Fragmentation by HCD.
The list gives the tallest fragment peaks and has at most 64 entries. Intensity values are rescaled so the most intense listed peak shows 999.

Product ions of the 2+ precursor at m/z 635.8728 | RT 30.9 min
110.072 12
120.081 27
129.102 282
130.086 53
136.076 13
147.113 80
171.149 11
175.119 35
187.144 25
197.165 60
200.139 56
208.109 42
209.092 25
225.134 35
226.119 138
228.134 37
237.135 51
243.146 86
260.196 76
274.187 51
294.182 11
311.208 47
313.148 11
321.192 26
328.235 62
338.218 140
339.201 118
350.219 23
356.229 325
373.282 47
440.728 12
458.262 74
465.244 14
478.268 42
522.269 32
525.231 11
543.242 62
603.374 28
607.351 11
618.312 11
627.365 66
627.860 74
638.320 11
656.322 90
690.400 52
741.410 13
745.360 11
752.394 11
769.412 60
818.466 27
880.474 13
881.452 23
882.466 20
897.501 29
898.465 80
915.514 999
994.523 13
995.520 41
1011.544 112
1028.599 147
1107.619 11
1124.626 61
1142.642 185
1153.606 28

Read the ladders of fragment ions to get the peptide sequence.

The 2+ precursor ion, m/z 635.8728, has neutral mass 1269.731 Da.

Reading from the C-terminal end, the y series starts at water plus a proton (19.018):
y1 147.113: +128.095 = K
y2 260.196: +113.083 = L/I
y3 373.282: +113.086 = L/I
y5 603.374: +230.092 = a gap, perhaps E + T, or M + V
y6 690.400: +87.026 = S
y7 818.466: +128.066 = Q
y8 915.514: +97.048 = P
y9 1028.599: +113.085 = L/I
y10 1142.642: +114.043 = N
What is left from the last y ion to MH+: 128.10 = K

b-ion ladder, read starting at the N-terminus, from a single proton (1.007):
b2 243.146: +242.139 = a gap, perhaps E + L/I, or K + N
b3 356.229: +113.083 = L/I
b? 769.412: +413.183 = a gap that this step does not resolve
b? 898.465: +129.053 = E
b? 1011.544: +113.079 = L/I
b? 1124.626: +113.082 = L/I
Last b ion to MH+ minus water: 128.10 = K

Given the precursor mass, the b ion at 769.412 and the y ion at 603.374 break bonds that are 101.04 apart: T

The spectrum is assigned to KNIPQSTEILK, calculated mass 1269.729 Da. The steps do not tell L from I, so the letters chosen there are not shown by the ladders.

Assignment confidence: confident
Peak annotations: 147.11 -> y1, 260.20 -> y2, 373.28 -> y3, 603.37 -> y5, 690.40 -> y6, 818.47 -> y7, 915.51 -> y8, 458.26 -> y8²⁺, 1028.60 -> y9, 1142.64 -> y10, 243.15 -> b2, 356.23 -> b3, 769.41 -> b7, 898.47 -> b8, 1011.54 -> b9, 1124.63 -> b10, 129.10 -> y1-H2O, 130.09 -> y1-NH3, 897.50 -> y8-H2O, 225.13 -> b2-H2O, 226.12 -> b2-NH3, 338.22 -> b3-H2O, 339.20 -> b3-NH3, 752.39 -> b7-NH3, 881.45 -> b8-NH3, 440.73 -> b8-H2O²⁺, 994.52 -> b9-NH3, 1107.62 -> b10-NH3, 328.24 -> a3, 627.37 -> precursor-NH3²⁺, 200.14 -> internal NI-CO, 228.13 -> internal NI, 313.15 -> internal PQS, 543.24 -> internal PQSTE, 656.32 -> internal PQSTEI